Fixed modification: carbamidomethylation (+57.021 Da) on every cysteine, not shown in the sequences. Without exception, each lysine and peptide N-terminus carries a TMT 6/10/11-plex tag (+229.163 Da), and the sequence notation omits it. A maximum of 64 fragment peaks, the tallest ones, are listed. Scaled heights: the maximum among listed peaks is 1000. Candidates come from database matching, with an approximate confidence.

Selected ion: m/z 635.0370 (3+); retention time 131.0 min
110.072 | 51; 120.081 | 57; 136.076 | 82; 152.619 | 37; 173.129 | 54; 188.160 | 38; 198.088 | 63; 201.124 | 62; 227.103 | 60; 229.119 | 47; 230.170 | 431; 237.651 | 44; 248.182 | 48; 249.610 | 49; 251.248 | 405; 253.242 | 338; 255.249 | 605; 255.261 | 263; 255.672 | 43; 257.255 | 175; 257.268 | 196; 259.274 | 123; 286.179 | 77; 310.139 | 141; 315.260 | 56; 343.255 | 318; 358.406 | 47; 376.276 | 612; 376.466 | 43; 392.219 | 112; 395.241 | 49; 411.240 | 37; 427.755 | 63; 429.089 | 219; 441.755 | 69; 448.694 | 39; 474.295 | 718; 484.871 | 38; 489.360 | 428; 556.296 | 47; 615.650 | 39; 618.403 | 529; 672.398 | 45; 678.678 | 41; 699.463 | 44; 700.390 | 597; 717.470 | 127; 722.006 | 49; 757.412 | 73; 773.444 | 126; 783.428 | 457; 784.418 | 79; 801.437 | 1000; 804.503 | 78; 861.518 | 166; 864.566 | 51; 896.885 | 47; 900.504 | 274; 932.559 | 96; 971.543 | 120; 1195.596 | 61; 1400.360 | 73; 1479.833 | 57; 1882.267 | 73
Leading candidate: LMPETVAAGSVEIK
How sure: near certain
Modified residues: only the fixed ones
Matched intensity: 60%
Bond coverage: 12 of 13
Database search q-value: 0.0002
Protein match: Mitochondrial glutamate carrier 1 (A0A3Q2CF16)
Position in protein: 142-155
Organism: Cyprinodon variegatus
Precursor neutral mass: 1902.089 Da
Peaks accounted for:
801.437 → b5
474.295 → b2
376.276 → y1
700.390 → b4
618.403 → y3
783.428 → b5-H2O
230.170 → cleaved tag
489.360 → y2
343.255 → b1
900.504 → b6
861.518 → y6
717.470 → y4
773.444 → a5
971.543 → b7
932.559 → y7
804.503 → y5
201.124 → int TV
227.103 → int PE
315.260 → a1
173.129 → int TV-CO
229.119 → int VE
672.398 → a4
699.463 → y4-H2O

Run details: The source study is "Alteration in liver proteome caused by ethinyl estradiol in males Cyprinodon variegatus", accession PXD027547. In terms of species, the sample is from Cyprinodon variegatus. Peptides were produced with trypsin as the protease. MS instrument: LTQ Orbitrap Elite.